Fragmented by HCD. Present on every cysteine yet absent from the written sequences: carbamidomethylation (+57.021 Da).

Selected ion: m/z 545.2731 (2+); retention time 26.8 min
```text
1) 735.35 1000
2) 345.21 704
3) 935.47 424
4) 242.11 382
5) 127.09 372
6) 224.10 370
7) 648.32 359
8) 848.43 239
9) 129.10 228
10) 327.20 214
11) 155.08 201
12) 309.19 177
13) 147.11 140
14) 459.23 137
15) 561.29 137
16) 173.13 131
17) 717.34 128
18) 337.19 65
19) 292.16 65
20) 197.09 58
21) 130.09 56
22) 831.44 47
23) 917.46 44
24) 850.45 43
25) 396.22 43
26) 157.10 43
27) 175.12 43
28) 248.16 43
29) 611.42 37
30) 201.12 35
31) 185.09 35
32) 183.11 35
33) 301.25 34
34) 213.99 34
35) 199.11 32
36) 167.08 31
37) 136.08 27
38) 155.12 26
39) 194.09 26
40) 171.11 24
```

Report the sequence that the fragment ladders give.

For precursor m/z 545.2731 and charge 2+: neutral mass 1088.532 Da.

The y series is read from the C-terminus and starts from water plus a proton (19.018):
y1 147.11: +128.09 = K
y2 248.16: +101.05 = T
y3 345.21: +97.05 = P
y5 561.29: +216.08 = maybe D + T, or E + S; order not shown
y6 648.32: +87.03 = S
y7 735.35: +87.03 = S
y8 848.43: +113.08 = L/I
y9 935.47: +87.04 = S
The gap from the last y ion to the whole peptide (MH+) is 154.07, which corresponds to maybe G + P; order not shown

In the b series, reading runs from the N-terminus and begins at a proton (1.007):
b2 155.08: +154.07 = maybe G + P; order not shown
b3 242.11: +87.03 = S

Partial sequence: {154.07}SLSS{216.08}PTK. Each L may be isoleucine.

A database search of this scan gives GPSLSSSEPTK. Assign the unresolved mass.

GP accounts for the 154.07 gap (calc. 154.074).
SE accounts for the 216.08 gap (calc. 216.075).
Whole peptide: calculated 1088.535 Da, measured 1088.532.

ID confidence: very strong, 99%
Matched peaks: 127.09 -> a2; 129.10 -> y1-H2O; 130.09 -> y1-NH3; 147.11 -> y1; 155.08 -> b2; 157.10 -> int PS-CO; 167.08 -> int PS-H2O; 171.11 -> int PT-CO; 173.13 -> int SL-CO; 183.11 -> int SL-H2O; 185.09 -> int PS; 199.11 -> int PT; 201.12 -> int SL; 224.10 -> b3-H2O; 242.11 -> b3; 248.16 -> y2; 327.20 -> y3-H2O; 337.19 -> b4-H2O; 345.21 -> y3; 459.23 -> y9-H2O 2+; 561.29 -> y5; 648.32 -> y6; 717.34 -> y7-H2O; 735.35 -> y7; 848.43 -> y8; 917.46 -> y9-H2O; 935.47 -> y9